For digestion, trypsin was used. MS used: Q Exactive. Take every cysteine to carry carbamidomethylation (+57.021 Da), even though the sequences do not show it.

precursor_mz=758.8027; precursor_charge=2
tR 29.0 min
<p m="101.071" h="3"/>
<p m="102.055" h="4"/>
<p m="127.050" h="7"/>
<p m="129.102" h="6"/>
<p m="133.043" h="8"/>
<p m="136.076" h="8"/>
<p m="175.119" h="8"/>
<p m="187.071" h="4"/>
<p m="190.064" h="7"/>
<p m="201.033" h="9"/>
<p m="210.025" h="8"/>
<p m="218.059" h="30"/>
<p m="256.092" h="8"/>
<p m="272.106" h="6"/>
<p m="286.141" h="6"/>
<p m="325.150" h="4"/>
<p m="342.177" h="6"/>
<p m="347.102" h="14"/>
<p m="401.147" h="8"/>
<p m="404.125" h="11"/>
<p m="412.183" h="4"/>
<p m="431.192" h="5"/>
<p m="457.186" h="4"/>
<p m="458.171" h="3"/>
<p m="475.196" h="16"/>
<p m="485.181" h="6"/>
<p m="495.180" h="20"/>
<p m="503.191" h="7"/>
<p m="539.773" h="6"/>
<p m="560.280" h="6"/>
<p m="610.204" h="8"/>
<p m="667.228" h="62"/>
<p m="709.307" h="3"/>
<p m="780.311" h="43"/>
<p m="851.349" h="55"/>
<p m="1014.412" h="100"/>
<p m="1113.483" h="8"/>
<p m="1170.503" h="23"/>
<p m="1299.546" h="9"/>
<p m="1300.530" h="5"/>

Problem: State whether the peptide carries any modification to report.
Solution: No.

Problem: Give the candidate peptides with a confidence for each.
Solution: GCEGVYALGDCCR
Assignment confidence: almost certain, 99%

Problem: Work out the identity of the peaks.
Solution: 1014.412 [y8+] | 667.228 [y5+] | 851.349 [y7+] | 780.311 [y6+] | 218.059 [b2+] | 1170.503 [y10+] | 495.180 [y3+] | 475.196 [a5+] | 347.102 [b3+] | 404.125 [b4+] | 1299.546 [y11+] | 1113.483 [y9+] | 136.076 [imm(Y)] | 133.043 [imm(C(cam))] | 175.119 [y1+] | 610.204 [y4+] | 503.191 [b5+] | 190.064 [a2+] | 485.181 [b5-H2O+] | 286.141 [int. EGV] | 187.071 [int. EG] | 102.055 [imm(E)]

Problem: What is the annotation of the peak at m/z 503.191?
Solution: m/z 503.191 = b5+; the first 5 residues (GCEGV), charge 1+.

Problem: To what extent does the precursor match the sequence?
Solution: The error is +0.2 ppm relative to the theoretical m/z of 758.8025.

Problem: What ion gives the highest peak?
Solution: m/z 1014.412 is y8+: the last 8 residues (YALGDCCR), charge 1+.